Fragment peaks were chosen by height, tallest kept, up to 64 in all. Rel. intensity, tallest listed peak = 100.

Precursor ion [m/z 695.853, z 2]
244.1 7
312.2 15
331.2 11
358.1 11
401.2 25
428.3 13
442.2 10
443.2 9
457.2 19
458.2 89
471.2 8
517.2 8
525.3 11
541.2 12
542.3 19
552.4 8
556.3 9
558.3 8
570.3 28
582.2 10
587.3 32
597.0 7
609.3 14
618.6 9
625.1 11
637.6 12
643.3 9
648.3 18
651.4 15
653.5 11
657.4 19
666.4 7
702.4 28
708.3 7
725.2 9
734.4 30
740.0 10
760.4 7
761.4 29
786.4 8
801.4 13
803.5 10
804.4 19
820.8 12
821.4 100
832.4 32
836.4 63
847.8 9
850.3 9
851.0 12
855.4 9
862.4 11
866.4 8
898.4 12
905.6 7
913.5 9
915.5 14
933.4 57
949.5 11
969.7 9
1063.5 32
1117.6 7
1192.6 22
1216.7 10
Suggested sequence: VVEEISFEGPER
How sure: 99%
Alternative assignments: n/a
Modifications: none
Theoretical neutral mass: 1389.6776 Da
Explained intensity: 49%
Bond coverage: 9 of 11
Observed mass: 1389.691 Da
Stretches of unproven order: P10-E11
Assignments: y(3) = 401.2; b(4) = 457.2; y(4) = 458.2; a(5) = 542.3; b(5)-H2O = 552.4; b(5) = 570.3; y(5) = 587.3; y(10)^2 = 597.0; b(6) = 657.4; y(6) = 734.4; b(7)-H2O = 786.4; b(7) = 804.4; y(7) = 821.4; a(8) = 905.6; b(8)-H2O = 915.5; b(8) = 933.4; y(9) = 1063.5; y(10) = 1192.6; b(11) = 1216.7

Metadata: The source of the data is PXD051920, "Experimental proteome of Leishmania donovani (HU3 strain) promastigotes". Sampled organism(s): Leishmania donovani. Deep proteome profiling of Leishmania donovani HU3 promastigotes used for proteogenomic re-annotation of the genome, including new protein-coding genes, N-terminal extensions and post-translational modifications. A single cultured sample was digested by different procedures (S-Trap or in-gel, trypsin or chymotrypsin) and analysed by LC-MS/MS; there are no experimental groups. Sample conditions: strain: HU3; material: promastigote cells; time: mid-logarithmic growth phase; medium: RPMI with 10% fetal bovine serum and hemin. For digestion, trypsin was used. Source instrument: LTQ Orbitrap Velos. Fragment m/z values are accurate only to about 0.5.